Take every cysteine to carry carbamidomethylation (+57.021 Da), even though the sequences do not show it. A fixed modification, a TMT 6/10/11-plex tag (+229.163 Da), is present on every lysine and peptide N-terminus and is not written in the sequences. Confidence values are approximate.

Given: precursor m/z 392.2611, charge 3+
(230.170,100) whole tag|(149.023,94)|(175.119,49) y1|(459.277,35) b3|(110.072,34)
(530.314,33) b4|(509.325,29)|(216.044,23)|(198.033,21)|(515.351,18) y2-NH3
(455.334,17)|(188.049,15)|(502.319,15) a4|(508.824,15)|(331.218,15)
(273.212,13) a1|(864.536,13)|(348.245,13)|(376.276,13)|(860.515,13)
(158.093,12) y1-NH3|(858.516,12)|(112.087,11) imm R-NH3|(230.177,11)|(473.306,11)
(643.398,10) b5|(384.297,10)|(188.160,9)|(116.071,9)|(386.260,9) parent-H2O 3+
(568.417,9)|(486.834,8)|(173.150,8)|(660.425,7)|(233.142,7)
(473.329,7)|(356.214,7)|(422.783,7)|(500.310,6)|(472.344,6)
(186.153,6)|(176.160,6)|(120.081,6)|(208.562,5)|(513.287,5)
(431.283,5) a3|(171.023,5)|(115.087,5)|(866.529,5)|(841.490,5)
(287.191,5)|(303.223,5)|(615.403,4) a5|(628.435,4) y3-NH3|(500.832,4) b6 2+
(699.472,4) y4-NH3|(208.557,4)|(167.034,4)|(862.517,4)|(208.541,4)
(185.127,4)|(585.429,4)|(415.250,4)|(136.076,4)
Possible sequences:
1. AGTALKR [0.90]
Error: +1.3 ppm
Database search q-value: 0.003
Protein match: Ubiquitin-conjugating enzyme E2 G2 (UBE2G2, P60604)
Location: 2-8
Precursor neutral mass: 1173.761 Da

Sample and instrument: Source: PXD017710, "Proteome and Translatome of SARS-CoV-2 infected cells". Source species: Homo sapiens. Experimental condition: run type: fraction series; material: cells; fraction: 7. Protease: trypsin. Data were collected with HCD fragmentation on Q Exactive HF.